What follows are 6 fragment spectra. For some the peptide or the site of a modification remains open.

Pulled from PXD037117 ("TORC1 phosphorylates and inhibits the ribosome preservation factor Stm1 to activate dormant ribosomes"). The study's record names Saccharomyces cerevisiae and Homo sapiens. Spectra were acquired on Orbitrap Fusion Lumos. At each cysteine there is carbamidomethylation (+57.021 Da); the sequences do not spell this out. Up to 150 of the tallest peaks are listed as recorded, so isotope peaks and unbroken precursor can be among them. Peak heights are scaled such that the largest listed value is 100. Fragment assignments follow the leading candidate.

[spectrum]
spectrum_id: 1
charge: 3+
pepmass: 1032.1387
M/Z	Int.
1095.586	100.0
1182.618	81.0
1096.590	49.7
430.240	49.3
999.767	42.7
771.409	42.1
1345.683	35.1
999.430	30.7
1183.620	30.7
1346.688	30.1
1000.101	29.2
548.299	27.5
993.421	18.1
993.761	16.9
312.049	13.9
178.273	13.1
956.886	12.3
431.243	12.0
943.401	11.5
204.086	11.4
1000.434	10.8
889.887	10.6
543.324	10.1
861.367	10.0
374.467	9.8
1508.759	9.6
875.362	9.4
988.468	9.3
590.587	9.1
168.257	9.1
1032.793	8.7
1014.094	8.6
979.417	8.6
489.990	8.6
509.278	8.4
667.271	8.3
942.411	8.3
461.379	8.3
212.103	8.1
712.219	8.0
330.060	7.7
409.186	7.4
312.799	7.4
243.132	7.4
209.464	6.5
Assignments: no assignments
Proposed peptides: none found

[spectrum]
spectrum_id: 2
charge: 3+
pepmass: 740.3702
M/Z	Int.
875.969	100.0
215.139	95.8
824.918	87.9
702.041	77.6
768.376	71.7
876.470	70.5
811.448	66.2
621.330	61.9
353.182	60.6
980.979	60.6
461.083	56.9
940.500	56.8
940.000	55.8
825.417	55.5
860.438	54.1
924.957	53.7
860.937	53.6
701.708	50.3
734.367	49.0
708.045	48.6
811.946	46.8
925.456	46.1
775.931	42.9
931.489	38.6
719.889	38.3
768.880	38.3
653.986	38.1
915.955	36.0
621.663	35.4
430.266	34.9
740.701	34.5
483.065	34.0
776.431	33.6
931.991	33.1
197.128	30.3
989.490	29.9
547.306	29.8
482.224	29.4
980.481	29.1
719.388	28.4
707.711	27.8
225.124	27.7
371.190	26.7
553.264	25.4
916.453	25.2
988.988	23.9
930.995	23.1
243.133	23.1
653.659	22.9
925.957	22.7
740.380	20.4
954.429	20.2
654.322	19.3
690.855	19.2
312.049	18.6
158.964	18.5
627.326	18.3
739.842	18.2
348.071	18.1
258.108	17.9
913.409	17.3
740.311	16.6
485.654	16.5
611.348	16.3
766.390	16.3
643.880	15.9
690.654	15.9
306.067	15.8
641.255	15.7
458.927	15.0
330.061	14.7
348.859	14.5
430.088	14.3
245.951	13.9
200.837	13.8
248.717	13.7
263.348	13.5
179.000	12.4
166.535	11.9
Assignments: no assignments
Proposed peptides: no confident match

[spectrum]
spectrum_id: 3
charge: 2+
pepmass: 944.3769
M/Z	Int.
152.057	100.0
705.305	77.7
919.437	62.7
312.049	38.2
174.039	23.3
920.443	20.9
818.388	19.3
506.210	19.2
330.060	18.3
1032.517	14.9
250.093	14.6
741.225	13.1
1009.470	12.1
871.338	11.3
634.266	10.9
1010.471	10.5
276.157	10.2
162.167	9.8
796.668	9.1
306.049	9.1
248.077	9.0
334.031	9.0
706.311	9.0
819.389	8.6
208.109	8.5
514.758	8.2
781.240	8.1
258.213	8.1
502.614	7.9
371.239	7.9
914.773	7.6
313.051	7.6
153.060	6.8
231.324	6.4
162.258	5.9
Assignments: no assignments
Proposed peptides: unassigned

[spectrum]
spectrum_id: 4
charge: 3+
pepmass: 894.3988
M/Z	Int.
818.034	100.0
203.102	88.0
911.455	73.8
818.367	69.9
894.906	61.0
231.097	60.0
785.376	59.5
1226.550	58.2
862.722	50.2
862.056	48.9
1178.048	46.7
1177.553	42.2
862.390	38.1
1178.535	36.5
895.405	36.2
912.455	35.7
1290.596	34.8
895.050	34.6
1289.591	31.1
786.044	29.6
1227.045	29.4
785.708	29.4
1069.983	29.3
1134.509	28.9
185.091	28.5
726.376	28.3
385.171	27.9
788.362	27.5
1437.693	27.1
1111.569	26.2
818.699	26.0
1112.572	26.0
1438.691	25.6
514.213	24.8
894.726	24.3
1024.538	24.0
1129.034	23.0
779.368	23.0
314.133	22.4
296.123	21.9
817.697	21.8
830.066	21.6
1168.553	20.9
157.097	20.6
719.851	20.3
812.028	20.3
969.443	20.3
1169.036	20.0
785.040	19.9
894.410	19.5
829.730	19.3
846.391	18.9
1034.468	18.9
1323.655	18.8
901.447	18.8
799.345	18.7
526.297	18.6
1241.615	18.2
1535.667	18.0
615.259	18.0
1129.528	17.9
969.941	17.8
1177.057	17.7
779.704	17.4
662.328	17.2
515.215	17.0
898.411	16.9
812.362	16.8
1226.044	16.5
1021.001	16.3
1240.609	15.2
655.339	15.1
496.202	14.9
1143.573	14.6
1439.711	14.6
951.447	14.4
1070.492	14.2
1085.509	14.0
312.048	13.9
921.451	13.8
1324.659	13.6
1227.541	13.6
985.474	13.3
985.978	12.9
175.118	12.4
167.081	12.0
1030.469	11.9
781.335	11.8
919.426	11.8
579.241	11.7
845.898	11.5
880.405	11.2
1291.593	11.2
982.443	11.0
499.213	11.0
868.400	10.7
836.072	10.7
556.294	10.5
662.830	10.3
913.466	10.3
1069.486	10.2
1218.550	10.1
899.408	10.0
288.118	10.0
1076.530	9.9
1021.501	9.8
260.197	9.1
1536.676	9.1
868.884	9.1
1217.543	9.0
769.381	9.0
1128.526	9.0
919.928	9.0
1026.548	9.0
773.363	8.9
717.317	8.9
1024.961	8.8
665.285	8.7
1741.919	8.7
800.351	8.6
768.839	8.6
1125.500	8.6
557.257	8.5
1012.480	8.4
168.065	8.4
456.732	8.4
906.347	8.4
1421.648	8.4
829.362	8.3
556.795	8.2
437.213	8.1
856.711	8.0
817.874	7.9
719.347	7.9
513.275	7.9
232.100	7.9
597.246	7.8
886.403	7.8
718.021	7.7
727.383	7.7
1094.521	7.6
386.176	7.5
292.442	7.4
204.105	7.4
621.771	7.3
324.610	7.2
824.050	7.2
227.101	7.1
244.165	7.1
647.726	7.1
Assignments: 260.197 (y2) | 526.297 (y4) | 655.339 (y5) | 726.376 (y6) | 911.455 (y8) | 1024.538 (y9) | 1111.569 (y10) | 556.294 (y10^2+) | 1240.609 (y11) | 1535.667 (y13) | 817.874 (y14^2+) | 868.400 (y15^2+) | 969.443 (y17^2+) | 1069.486 (y19^2+) | 1226.044 (y22^2+) | 817.697 (y22^3+) | 231.097 (b2) | 615.259 (b6) | 1323.655 (y12-H3PO4) | 662.328 (y12-H3PO4^2+) | 1437.693 (y13-H3PO4) | 719.347 (y13-H3PO4^2+) | 1024.961 (y18-H2O^2+) | 1125.500 (y20-NH3^2+) | 1177.057 (y22-H3PO4^2+) | 1217.543 (y22-NH3^2+) | 597.246 (b6-H2O) | 203.102 (a2) | 288.118 (int. SEA) | 296.123 (int. EPS-H2O) | 314.133 (int. EPS) | 385.171 (int. PSEA) | 514.213 (int. PSEAE) | 204.105 (a2 13C) | 232.100 (b2 13C) | 386.176 (int. PSEA 13C) | 515.215 (int. PSEAE 13C) | 556.795 (y10^2+ 13C) | 662.830 (y12-H3PO4^2+ 13C) | 727.383 (y6 13C) | 912.455 (y8 13C) | 913.466 (y8 13C2) | 969.941 (y17^2+ 13C) | 1112.572 (y10 13C) | 1177.553 (y22-H3PO4^2+ 13C) | 1178.048 (y22-H3PO4^2+ 13C2) | 1178.535 (y22-H3PO4^2+ 13C3) | 1241.615 (y11 13C) | 1324.659 (y12-H3PO4 13C) | 1438.691 (y13-H3PO4 13C) | 1439.711 (y13-H3PO4 13C2) | 1536.676 (y13 13C)
Proposed peptides:
1. TEPSEAETTTVNT(+79.97)ESLGQAEHEIK | 98%
Chemical formula: C107H174N29O49P
Share of listed intensity explained: 37%
Backbone bonds with an ion: 15 of 23

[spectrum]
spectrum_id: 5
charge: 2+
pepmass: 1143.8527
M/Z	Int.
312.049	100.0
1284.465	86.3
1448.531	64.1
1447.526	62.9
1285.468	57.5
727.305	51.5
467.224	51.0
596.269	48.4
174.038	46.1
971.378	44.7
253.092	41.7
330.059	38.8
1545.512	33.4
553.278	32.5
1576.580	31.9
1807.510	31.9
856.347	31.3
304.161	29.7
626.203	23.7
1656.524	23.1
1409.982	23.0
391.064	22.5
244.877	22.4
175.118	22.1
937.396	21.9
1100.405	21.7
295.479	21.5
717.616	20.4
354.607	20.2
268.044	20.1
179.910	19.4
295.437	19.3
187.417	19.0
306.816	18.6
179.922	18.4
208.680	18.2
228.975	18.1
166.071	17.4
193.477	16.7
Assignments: 175.118 (y1) | 304.161 (y2) | 467.224 (y3) | 596.269 (y4) | 727.305 (y5) | 856.347 (y6) | 971.378 (y7) | 1100.405 (y8) | 1545.512 (y11) | 1284.465 (y10-H3PO4) | 1447.526 (y11-H3PO4) | 1576.580 (y12-H3PO4) | 1656.524 (y12-H2O) | 1285.468 (y10-H3PO4 13C) | 1448.531 (y11-H3PO4 13C)
Proposed peptides:
1. NS(+79.97)SDEEYDS(+79.97)EDEMEYER | 55%
2. NSS(+79.97)DEEYDS(+79.97)EDEMEYER | 40%
Localization is not certain.

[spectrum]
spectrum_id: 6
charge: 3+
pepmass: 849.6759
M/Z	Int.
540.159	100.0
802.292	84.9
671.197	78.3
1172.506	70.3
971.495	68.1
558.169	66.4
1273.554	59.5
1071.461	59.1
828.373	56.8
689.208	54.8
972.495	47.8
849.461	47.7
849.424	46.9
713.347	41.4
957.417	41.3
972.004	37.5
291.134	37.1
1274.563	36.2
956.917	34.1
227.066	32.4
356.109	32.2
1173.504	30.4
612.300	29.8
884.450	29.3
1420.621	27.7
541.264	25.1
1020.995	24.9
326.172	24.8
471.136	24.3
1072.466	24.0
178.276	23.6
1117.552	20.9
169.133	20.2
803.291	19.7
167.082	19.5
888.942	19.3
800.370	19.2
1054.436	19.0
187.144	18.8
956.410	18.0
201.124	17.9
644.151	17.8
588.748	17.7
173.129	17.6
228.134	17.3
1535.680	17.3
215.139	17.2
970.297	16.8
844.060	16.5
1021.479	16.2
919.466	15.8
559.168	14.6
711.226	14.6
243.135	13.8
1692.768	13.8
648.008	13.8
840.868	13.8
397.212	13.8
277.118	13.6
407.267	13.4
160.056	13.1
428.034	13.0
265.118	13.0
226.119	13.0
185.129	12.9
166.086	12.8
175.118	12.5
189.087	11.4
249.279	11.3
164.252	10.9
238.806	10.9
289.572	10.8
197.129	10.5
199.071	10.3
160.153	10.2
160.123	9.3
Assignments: 397.212 (y3) | 541.264 (y5) | 612.300 (y6) | 713.347 (y7) | 828.373 (y8) | 1071.461 (y10) | 1172.506 (y11) | 1273.554 (y12) | 1420.621 (y13) | 1054.436 (y10-NH3) | 227.066 (b2-H3PO4) | 356.109 (b3-H3PO4) | 471.136 (b4-H3PO4) | 558.169 (b5-H3PO4) | 689.208 (b6-H3PO4) | 802.292 (b7-H3PO4) | 228.134 (int. LN) | 559.168 (b5-H3PO4 13C) | 803.291 (b7-H3PO4 13C) | 1072.466 (y10 13C) | 1173.504 (y11 13C) | 1274.563 (y12 13C)
Proposed peptides:
1. (+42.01)-S(+79.97)DEDSMLLNFTTNEDTAGSSYK | 98%
Chemical formula: C102H156N25O47PS
Share of listed intensity explained: 41%
Backbone bonds with an ion: 9 of 21